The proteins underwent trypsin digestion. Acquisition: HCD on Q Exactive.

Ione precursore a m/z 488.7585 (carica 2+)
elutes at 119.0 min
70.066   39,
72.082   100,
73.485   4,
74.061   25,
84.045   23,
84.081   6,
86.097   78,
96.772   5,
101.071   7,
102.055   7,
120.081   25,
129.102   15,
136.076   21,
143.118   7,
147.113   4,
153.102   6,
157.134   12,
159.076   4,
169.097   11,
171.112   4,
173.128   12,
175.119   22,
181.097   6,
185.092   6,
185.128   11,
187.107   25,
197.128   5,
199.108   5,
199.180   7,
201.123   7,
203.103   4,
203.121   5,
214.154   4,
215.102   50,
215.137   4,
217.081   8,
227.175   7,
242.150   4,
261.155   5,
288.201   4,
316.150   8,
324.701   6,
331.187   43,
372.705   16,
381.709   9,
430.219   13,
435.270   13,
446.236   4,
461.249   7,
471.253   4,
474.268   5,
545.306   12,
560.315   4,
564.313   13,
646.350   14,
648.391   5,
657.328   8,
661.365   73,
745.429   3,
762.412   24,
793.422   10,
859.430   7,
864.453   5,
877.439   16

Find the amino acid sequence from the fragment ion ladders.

Given a precursor m/z of 488.7585 and a charge of 2+, the neutral mass equals 975.502 Da.

y series, C-terminal end first, starting from the mass of water plus a proton (19.018):
y1 175.119: +156.101 = R
y2 288.201: +113.082 = L/I
y3 435.270: +147.069 = F
y4 564.313: +129.043 = E
y5 661.365: +97.052 = P
y6 762.412: +101.047 = T
y7 877.439: +115.027 = D
Interval from the last y ion to the full peptide (MH+): 99.07 = V

b ladder, read from the N-terminal end, beginning with a proton (1.007):
b2 215.102: +214.095 = possibly D + V
b3 316.150: +101.048 = T

Matched peptide: VDTPEFIR. Calculated mass: 975.503 Da. The mass differences alone cannot distinguish L from I.

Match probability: 99%
Peak annotations: 72.08 immonium V; 86.10 immonium L/I; 661.37 y5; 215.10 b2; 331.19 y5^2+; 70.07 immonium P; 120.08 immonium F; 74.06 immonium T; 187.11 a2; 762.41 y6; 84.05 immonium E-H2O; 175.12 y1; 372.71 y6-H2O^2+; 877.44 y7; 564.31 y4; 430.22 y7-H2O^2+; 435.27 y3; 381.71 y6^2+; 316.15 b3; 217.08 int. DT; 859.43 y7-H2O; 102.06 immonium E; 181.10 int. TP-H2O; 199.11 int. TP; 288.20 y2; 171.11 int. TP-CO